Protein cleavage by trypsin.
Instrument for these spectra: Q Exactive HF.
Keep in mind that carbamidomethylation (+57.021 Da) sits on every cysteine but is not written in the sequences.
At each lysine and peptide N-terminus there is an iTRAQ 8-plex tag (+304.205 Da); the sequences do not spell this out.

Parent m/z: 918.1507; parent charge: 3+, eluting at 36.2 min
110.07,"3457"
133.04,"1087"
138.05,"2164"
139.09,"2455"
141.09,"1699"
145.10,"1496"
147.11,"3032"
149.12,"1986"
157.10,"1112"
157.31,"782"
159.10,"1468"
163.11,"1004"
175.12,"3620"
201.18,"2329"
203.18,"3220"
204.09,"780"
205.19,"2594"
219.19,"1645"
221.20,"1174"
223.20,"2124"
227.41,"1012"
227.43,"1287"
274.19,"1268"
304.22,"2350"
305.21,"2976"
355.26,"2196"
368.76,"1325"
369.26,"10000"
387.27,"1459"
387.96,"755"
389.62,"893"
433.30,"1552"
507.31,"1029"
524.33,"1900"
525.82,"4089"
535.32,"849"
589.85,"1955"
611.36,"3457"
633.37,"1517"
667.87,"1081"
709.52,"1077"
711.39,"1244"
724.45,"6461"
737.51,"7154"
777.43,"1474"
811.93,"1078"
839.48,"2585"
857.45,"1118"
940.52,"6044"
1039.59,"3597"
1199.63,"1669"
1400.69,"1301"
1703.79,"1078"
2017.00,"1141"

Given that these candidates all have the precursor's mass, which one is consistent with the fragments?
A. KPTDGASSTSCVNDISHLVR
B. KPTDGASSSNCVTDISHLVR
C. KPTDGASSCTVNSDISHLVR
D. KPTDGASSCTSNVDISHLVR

KPTDGASSSNCVTDISHLVR, listed as B. Number of matched b and y ions: 13 for A, 18 for B, 13 for C and 13 for D.

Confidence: 99%
Fragment assignments:
110.07: imm H
133.04: imm C(cam)
175.12: y(1)
274.19: y(2)
369.26: b(1)++
387.27: y(3)
507.31: y(4)-NH3
524.33: y(4)
525.82: b(4)++
589.85: b(6)++
611.36: y(5)
633.37: b(7)++
667.87: b(8)-H2O++
709.52: a(1)
711.39: b(9)-H2O++
724.45: y(6)
737.51: b(1)
777.43: b(10)++
839.48: y(7)
857.45: b(11)++
940.52: y(8)
1039.59: y(9)
1199.63: y(10)
1400.69: y(12)